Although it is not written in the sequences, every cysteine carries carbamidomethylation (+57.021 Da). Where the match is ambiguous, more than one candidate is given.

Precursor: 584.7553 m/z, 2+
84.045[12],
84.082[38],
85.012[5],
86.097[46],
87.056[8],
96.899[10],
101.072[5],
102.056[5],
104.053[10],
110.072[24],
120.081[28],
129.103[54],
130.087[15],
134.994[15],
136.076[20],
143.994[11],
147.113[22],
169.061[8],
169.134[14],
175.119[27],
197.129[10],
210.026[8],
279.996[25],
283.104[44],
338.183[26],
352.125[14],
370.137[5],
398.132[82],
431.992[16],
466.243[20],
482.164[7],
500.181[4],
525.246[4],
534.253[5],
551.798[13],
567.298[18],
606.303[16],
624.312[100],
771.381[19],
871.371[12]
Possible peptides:
  (pyro)-QGNDFGTQYR, probability 0.99
Modified residues: cyclisation to pyroglutamate on the N-terminus
Formula: C50H69N15O18
Theoretical neutral mass: 1167.4945 Da
Backbone bonds with an ion: 7 of 9
Protein: Mitochondrial peptide methionine sulfoxide reductase (Msra, Q9D6Y7)
Residues: 147-156
Organism: Mus musculus
Peak identities:
y1+ 175.12
y2+ 338.18
y3+ 466.24
y5+ 624.31
y6+ 771.38
b2+ 169.06
b3+ 283.10
b4+ 398.13
y5-H2O+ 606.30
a1+ 84.05
a4+ 370.14
imm N 87.06
imm Q 101.07
imm F 120.08
imm Y 136.08

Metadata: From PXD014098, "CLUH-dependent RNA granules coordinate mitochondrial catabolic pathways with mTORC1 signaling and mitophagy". Taxon: Mus musculus. Conditions of this sample: material: primary hepatocytes; genotype: liver-specific Cluh knockout. Proteins were proteolysed with trypsin. The mass spectrometer used was Q Exactive, with HCD as the fragmentation method.